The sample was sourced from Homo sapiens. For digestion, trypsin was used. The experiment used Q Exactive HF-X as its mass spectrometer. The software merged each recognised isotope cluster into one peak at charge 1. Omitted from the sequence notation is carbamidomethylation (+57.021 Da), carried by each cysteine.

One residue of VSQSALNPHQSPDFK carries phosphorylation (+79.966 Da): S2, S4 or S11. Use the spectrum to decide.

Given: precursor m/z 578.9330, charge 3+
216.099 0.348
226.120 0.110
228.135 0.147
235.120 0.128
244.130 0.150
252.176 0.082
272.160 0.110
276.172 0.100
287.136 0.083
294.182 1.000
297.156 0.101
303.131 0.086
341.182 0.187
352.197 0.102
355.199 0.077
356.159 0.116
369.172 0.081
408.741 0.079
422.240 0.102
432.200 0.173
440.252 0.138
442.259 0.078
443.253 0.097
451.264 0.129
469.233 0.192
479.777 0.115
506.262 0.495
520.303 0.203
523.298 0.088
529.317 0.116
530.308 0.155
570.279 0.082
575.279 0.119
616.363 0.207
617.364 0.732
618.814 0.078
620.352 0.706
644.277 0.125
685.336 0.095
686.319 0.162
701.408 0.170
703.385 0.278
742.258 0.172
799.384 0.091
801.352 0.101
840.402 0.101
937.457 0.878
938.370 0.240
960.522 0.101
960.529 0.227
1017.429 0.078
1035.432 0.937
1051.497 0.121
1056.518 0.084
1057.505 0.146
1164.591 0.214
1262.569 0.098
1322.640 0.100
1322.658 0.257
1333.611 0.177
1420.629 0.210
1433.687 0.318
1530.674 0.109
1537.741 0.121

S11 fits y7 at 938.370, y8 at 1035.432 and y10 at 1262.569; the alternative, S4, fails to. y7 at 938.370, y8 at 1035.432 and y12 at 1420.629 can be explained by S11 but not by S2. With the modification at S11, the peptide reads VSQSALNPHQS(ph)PDFK.

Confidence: firm
Peak labels: 294.182 y2 +FK, 506.262 y4 +PD, 938.370 y7 +HQS(ph), 1035.432 y8 +P, 1262.569 y10 +LN, 1420.629 y12 +SA, 276.172 y2-H2O, 575.279 y5-H3PO4, 840.402 y7-H3PO4, 937.457 y8-H3PO4, 1017.429 y8-H2O, 469.233 y8-H3PO4(2+), 1051.497 y9-H3PO4, 1164.591 y10-H3PO4, 1322.640 y12-H3PO4, 1530.674 y13-H2O, 1537.741 y14-H3PO4, 297.156 b3-H2O, 216.099 internal SQ, 228.135 internal LN, 235.120 internal PH, 272.160 internal SAL, 287.136 internal QSA, 303.131 internal SQS, 742.258 internal PHQS(ph)PD